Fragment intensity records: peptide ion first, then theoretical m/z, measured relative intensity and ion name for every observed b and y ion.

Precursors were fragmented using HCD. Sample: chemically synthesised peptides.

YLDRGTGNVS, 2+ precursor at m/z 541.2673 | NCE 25
[106.05, 6.3%] y_1;
[205.12, 16.3%] y_2;
[277.15, 8.8%] b_2;
[319.16, 0.6%] y_3;
[376.18, 1.0%] y_4;
[392.18, 1.1%] b_3;
[439.21, 30.2%] b_8(2+);
[459.74, 1.7%] y_9(2+);
[477.23, 0.6%] y_5;
[488.75, 29.9%] b_9(2+);
[548.28, 2.6%] b_4;
[605.30, 1.5%] b_5;
[690.35, 1.8%] y_7;
[706.35, 5.7%] b_6;
[763.37, 5.5%] b_7;
[805.38, 27.9%] y_8;
[877.42, 100.0%] b_8;
[918.46, 4.4%] y_9;
[976.48, 9.8%] b_9

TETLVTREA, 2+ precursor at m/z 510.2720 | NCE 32
[219.10, 0.6%] y_2;
[231.10, 50.9%] b_2;
[288.16, 0.6%] y_5(2+);
[332.15, 16.8%] b_3;
[344.70, 1.1%] y_6(2+);
[375.20, 5.6%] y_3;
[395.23, 0.3%] y_7(2+);
[445.23, 2.2%] b_4;
[465.75, 0.5%] b_8(2+);
[476.25, 42.0%] y_4;
[544.30, 0.7%] b_5;
[575.31, 71.6%] y_5;
[688.40, 38.9%] y_6;
[789.45, 100.0%] y_7;
[801.45, 1.4%] b_7;
[918.49, 3.4%] y_8

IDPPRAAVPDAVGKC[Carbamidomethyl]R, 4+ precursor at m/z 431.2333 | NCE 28
[175.12, 3.3%] y_1;
[229.12, 11.3%] b_2;
[232.13, 0.5%] y_3(2+);
[260.64, 3.5%] y_4(2+);
[301.49, 0.6%] y_8(3+);
[310.17, 4.1%] y_5(2+);
[335.15, 1.6%] y_2;
[345.69, 9.7%] y_6(2+);
[410.74, 0.8%] b_8(2+);
[423.22, 0.2%] b_4;
[433.90, 0.5%] y_12(3+);
[451.73, 16.0%] y_8(2+);
[463.24, 1.8%] y_3;
[466.25, 7.0%] y_13(3+);
[498.61, 100.0%] y_14(3+);
[501.26, 0.5%] y_9(2+);
[520.27, 17.2%] y_4;
[536.95, 10.3%] y_15(3+);
[552.30, 0.3%] b_11(2+);
[619.33, 3.6%] y_5;
[690.37, 2.5%] y_6;
[698.88, 2.1%] y_13(2+);
[820.47, 0.3%] b_8;
[902.45, 2.0%] y_8